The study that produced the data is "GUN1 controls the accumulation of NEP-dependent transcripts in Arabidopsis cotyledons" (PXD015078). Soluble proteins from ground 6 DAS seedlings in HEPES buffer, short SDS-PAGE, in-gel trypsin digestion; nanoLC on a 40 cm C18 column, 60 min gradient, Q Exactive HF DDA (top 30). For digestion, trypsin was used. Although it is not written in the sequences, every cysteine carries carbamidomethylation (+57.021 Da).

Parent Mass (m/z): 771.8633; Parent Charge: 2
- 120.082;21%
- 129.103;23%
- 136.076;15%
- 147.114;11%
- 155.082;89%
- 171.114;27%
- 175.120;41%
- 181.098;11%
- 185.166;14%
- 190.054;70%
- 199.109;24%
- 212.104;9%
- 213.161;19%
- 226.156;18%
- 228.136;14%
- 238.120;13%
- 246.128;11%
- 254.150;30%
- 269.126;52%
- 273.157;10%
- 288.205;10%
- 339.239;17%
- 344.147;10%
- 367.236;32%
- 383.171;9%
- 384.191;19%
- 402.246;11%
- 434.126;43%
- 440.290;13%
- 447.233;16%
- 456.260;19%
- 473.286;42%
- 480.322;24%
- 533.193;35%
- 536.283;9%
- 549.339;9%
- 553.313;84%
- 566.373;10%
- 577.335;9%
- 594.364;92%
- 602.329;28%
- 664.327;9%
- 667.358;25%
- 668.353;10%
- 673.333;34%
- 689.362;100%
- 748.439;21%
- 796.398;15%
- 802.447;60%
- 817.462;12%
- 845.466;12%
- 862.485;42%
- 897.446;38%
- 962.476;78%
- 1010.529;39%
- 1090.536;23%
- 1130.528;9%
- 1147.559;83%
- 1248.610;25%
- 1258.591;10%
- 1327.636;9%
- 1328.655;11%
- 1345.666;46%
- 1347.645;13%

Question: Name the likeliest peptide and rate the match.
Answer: [Acetyl]-M[Oxidation]EDVLTENPPPSR (very strong)

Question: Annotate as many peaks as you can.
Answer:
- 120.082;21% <none>
- 129.103;23% <none>
- 136.076;15% <none>
- 147.114;11% <none>
- 155.082;89% <none>
- 171.114;27% <none>
- 175.120;41% <y1>
- 181.098;11% <none>
- 185.166;14% <none>
- 190.054;70% <b1>
- 199.109;24% <none>
- 212.104;9% <none>
- 213.161;19% <none>
- 226.156;18% <none>
- 228.136;14% <none>
- 238.120;13% <none>
- 246.128;11% <none>
- 254.150;30% <none>
- 269.126;52% <none>
- 273.157;10% <none>
- 288.205;10% <none>
- 339.239;17% <none>
- 344.147;10% <int EDV>
- 367.236;32% <none>
- 383.171;9% <none>
- 384.191;19% <none>
- 402.246;11% <none>
- 434.126;43% <b3>
- 440.290;13% <none>
- 447.233;16% <none>
- 456.260;19% <y4>
- 473.286;42% <none>
- 480.322;24% <none>
- 533.193;35% <b4>
- 536.283;9% <y5-NH3>
- 549.339;9% <none>
- 553.313;84% <y5>
- 566.373;10% <none>
- 577.335;9% <none>
- 594.364;92% <none>
- 602.329;28% <none>
- 664.327;9% <none>
- 667.358;25% <y6>
- 668.353;10% <none>
- 673.333;34% <none>
- 689.362;100% <none>
- 748.439;21% <none>
- 796.398;15% <y7>
- 802.447;60% <none>
- 817.462;12% <none>
- 845.466;12% <none>
- 862.485;42% <none>
- 897.446;38% <y8>
- 962.476;78% <none>
- 1010.529;39% <y9>
- 1090.536;23% <none>
- 1130.528;9% <none>
- 1147.559;83% <none>
- 1248.610;25% <none>
- 1258.591;10% <none>
- 1327.636;9% <none>
- 1328.655;11% <none>
- 1345.666;46% <none>
- 1347.645;13% <none>

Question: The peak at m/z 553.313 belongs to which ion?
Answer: Ion y5 is the peak at m/z 553.313: the last 5 residues (PPPSR), charge 1+.

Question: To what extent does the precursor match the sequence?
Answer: The calculated m/z is 771.8589, so the error is +5.7 ppm.

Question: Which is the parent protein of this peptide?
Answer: AT3g25550/MWL2_17 (At3g25545, Q9LSU9), residues 1 to 13 (not unique: other genes encoding it, 2).

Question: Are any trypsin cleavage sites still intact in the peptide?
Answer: Missed sites: 0.